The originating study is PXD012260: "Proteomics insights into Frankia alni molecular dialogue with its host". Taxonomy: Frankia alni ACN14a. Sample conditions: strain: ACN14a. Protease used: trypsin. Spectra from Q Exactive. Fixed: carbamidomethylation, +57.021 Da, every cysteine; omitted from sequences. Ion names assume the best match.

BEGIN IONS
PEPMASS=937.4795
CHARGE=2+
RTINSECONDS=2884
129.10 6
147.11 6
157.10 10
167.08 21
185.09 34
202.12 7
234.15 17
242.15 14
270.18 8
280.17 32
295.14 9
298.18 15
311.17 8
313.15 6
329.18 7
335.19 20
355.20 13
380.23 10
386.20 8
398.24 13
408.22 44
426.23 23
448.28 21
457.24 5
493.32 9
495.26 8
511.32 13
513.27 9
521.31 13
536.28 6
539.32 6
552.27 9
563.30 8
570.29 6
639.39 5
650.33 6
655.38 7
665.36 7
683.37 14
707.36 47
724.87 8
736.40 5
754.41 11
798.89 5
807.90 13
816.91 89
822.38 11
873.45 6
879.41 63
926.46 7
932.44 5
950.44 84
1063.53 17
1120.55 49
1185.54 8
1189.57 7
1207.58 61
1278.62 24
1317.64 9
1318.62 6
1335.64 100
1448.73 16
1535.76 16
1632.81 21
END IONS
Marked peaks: 147.11 [y1 +K], 234.15 [y2 +S], 335.19 [y3 +T], 448.28 [y4 +L], 563.30 [y5 +D], 650.33 [y6 +S], 707.36 [y7 +G], 822.38 [y8 +D], 879.41 [y9 +G], 950.44 [y10 +A], 1063.53 [y11 +I], 1120.55 [y12 +G], 1207.58 [y13 +S], 1278.62 [y14 +A], 1335.64 [y15 +G], 1448.73 [y16 +I], 724.87 [y16^2], 1535.76 [y17 +S], 1632.81 [y18 +P], 816.91 [y18^2], 873.45 [y19^2 +I], 242.15 [b3 +AGI], 426.23 [b5 +PS], 539.32 [b6 +I], 754.41 [b9 +GAS], 129.10 [y1-H2O], 932.44 [y10-H2O], 1189.57 [y13-H2O], 1317.64 [y15-H2O], 1318.62 [y15-NH3], 807.90 [y18-H2O^2], 408.22 [b5-H2O], 521.31 [b6-H2O], 736.40 [b9-H2O], 398.24 [a5], 511.32 [a6], 157.10 [int PS-CO], 167.08 [int PS-H2O], 185.09 [int PS], 280.17 [int IPS-H2O], 298.18 [int IPS], 329.18 [int SIGA], 355.20 [int GIPS], 513.27 [int PSIGAS]
Putative peptide: AGIPSIGASGIAGDGSDLTSK (prob. 99%)
Mods: none; Precursor mass error: +0.8 ppm; Explained intensity: 87%; Bonds covered: 19 of 20; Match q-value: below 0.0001; Protein's organism: Frankia alni